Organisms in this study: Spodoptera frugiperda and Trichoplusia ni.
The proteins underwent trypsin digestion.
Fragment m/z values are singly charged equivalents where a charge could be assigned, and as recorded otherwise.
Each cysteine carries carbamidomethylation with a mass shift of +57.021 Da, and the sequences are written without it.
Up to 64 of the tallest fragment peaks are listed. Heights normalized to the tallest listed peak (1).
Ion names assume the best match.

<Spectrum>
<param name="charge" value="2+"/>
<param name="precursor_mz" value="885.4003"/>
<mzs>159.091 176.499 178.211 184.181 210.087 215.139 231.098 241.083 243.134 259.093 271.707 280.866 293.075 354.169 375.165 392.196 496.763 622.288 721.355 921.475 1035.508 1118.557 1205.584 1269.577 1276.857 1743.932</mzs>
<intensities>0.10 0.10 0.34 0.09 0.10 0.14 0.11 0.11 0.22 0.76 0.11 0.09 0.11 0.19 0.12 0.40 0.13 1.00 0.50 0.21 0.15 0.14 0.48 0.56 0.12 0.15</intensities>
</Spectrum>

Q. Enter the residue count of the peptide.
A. 15 residues long.

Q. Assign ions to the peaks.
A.
215.14: internal EL-CO
231.10: a2
241.08: b2-H2O
243.13: internal EL
259.09: b2
354.17: b3-H2O
375.17: y3-NH3
392.20: y3
622.29: y5
721.36: y6
921.48: y8
1035.51: y9
1118.56: y10-CH4SO
1205.58: y11-CH4SO
1269.58: y11

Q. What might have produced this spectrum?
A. EELESM(+15.99)NSLVTENMK
How sure: 0.99

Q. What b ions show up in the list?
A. b2.

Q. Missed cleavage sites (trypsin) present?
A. No missed cleavages.

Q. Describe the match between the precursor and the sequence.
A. The calculated m/z comes out at 885.4002, for an error of +0.1 ppm.